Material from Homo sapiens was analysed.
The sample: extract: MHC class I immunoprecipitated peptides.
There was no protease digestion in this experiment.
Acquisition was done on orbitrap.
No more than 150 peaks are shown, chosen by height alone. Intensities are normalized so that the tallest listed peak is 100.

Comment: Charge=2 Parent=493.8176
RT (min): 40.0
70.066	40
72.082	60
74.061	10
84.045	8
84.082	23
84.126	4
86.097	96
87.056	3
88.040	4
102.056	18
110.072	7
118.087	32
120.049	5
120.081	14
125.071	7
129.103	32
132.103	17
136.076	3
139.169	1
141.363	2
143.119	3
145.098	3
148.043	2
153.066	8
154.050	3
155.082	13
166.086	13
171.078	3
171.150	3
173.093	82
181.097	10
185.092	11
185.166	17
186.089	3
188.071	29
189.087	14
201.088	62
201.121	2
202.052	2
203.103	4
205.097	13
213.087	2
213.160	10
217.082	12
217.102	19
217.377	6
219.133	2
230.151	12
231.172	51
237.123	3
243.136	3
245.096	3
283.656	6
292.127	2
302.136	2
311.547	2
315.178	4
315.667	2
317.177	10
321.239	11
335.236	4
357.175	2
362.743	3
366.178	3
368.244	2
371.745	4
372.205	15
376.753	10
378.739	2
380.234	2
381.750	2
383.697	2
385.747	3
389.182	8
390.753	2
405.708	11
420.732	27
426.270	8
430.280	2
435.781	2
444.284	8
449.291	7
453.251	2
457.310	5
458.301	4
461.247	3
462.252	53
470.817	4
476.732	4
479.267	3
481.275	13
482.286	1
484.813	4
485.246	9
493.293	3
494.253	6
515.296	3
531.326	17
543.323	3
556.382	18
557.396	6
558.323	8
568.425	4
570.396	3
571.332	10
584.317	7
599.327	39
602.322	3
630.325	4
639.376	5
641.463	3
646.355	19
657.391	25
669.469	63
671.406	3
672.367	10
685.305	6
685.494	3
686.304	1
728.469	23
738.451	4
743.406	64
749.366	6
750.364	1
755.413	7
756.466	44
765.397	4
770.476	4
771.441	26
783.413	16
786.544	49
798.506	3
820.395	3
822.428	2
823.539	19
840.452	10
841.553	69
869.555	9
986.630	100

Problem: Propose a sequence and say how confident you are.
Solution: AETKKVVLV, probability 99%

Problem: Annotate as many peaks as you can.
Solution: Imm-V 72.082; Imm-T 74.061; Imm-E-H2O 84.045; Imm-K-NH3 84.082; Imm-L/I 86.097; Imm-E 102.056; y1 118.087; a2 173.093; b2 201.088; y2-H2O 213.160; y2 231.172; b3 302.136; b7++ 378.739; b8-H2O++ 426.270; y8-H2O++ 449.291; y8++ 458.301; parent-H2O++ 484.813; y5 557.396; b5 558.323; b6-H2O 639.376; b6 657.391; y6 685.494; a7 728.469; b7-H2O 738.451; b7 756.466; y7 786.544; a8 841.553; b8 869.555; parent 986.630

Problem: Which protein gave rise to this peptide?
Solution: Ankyrin repeat and SAM domain-containing protein 1A (ANKS1A, Q92625), residues 461 to 469.

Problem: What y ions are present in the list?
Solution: y1, y2, y5, y6, y7 and y8.